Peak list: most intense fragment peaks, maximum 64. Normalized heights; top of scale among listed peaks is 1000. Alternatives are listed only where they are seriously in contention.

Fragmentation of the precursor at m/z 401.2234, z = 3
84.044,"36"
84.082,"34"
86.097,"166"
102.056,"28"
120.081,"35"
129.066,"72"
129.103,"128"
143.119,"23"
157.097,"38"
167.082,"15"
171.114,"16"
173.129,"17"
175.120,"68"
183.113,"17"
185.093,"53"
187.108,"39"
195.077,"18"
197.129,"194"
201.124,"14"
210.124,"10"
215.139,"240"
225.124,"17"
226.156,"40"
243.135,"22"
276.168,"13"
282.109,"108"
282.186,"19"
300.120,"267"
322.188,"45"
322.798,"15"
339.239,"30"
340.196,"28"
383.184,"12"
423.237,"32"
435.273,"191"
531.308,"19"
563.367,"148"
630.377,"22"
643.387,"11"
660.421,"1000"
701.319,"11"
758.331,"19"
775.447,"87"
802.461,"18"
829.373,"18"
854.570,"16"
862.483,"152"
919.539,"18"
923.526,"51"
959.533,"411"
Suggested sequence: EIPSDPKLFR [confident]
Matched intensity: 79% | Bonds covered: 8 of 9 | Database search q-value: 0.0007
Peak annotations:
84.044,"36" immonium E-H2O
84.082,"34" immonium K-NH3
86.097,"166" immonium L/I
102.056,"28" a1
120.081,"35" immonium F
129.066,"72" ?
129.103,"128" ?
143.119,"23" ?
157.097,"38" int. PS-CO
167.082,"15" int. PS-H2O
171.114,"16" ?
173.129,"17" ?
175.120,"68" y1
183.113,"17" ?
185.093,"53" int. PS
187.108,"39" ?
195.077,"18" ?
197.129,"194" ?
201.124,"14" ?
210.124,"10" ?
215.139,"240" a2
225.124,"17" b2-H2O
226.156,"40" int. PK
243.135,"22" b2
276.168,"13" ?
282.109,"108" int. PSD-H2O
282.186,"19" y4++
300.120,"267" int. PSD
322.188,"45" y2
322.798,"15" ?
339.239,"30" int. PKL
340.196,"28" ?
383.184,"12" ?
423.237,"32" ?
435.273,"191" y3
531.308,"19" ?
563.367,"148" y4
630.377,"22" ?
643.387,"11" ?
660.421,"1000" y5
701.319,"11" ?
758.331,"19" ?
775.447,"87" y6
802.461,"18" ?
829.373,"18" ?
854.570,"16" ?
862.483,"152" y7
919.539,"18" ?
923.526,"51" ?
959.533,"411" y8

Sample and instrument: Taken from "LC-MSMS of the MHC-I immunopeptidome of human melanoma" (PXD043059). The sample was prepared from Homo sapiens. Recorded for this sample: extract: MHC class I immunoprecipitated peptides. Prep note: protease digestion skipped. What were the spectra measured on? orbitrap.